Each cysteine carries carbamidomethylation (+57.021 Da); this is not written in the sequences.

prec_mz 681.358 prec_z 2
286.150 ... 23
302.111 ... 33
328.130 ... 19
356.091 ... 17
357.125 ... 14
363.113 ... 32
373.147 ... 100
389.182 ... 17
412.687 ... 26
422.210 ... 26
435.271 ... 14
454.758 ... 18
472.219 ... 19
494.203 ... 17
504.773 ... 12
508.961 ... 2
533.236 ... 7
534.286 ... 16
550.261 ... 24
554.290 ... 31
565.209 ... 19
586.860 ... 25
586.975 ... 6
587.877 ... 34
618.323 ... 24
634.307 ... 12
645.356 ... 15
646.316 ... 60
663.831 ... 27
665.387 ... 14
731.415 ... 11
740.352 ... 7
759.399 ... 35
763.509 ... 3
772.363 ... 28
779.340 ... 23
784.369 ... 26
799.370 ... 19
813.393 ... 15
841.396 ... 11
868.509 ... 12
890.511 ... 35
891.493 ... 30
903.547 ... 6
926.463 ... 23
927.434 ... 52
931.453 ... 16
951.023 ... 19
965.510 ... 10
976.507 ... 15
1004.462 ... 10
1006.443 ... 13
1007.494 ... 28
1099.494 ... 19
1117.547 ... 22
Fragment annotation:
mz,ion
665.387,y_6
890.511,y_9
302.111,b_2
373.147,b_3
472.219,b_4
784.369,b_8
841.396,b_9
1004.462,b_10
1117.547,b_11
813.393,a_9
533.236,PGASGY internal
Top hit: WDAVPGASGYLIL (confident)
Theoretical neutral mass: 1360.7027 Da | Matched intensity: 24% | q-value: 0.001 | Precursor neutral mass: 1360.701 Da | Order taken from the database: W1-D2, P5-A7

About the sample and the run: Organism: Homo sapiens. The protein sample was treated with trypsin for digestion. Spectra were acquired on timsTOF Pro. Note that fragments of known charge are reported as if singly charged.